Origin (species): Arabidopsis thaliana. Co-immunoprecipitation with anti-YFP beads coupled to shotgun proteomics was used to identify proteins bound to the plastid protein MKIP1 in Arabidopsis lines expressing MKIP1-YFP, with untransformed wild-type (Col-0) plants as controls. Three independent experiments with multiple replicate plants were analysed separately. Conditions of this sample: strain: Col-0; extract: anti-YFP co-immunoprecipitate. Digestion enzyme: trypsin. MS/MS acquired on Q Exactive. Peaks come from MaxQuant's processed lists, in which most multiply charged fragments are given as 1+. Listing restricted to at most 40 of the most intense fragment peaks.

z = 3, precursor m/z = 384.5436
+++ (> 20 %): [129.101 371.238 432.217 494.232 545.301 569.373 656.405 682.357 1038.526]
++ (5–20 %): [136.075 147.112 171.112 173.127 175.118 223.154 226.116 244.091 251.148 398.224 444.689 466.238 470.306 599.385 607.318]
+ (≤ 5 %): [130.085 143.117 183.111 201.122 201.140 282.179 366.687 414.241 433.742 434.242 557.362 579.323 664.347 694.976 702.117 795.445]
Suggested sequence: IGDALHIGGGNK
How sure: very high
Theoretical neutral mass: 1150.6095 Da
Intensity explained: 65%
Bonds covered: 8 of 11
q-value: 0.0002
From protein: Dehydrin HIRD11 (HIRD11, Q9SLJ2)
Protein positions: 8-19
Order taken from the database: G8-N11
Peak assignments: y(1)-H2O+ = 129.101; y(1)-NH3+ = 130.085; a(2)+ = 143.117; y(1)+ = 147.112; b(2)+ = 171.112; int(LH-CO) = 223.154; int(GDA) = 244.091; int(LH) = 251.148; y(8)++ = 398.224; y(5)+ = 432.217; y(9)++ = 433.742; y(6)+ = 545.301; a(6)+ = 579.323; b(6)+ = 607.318; y(7)+ = 682.357; y(8)+ = 795.445; y(11)+ = 1038.526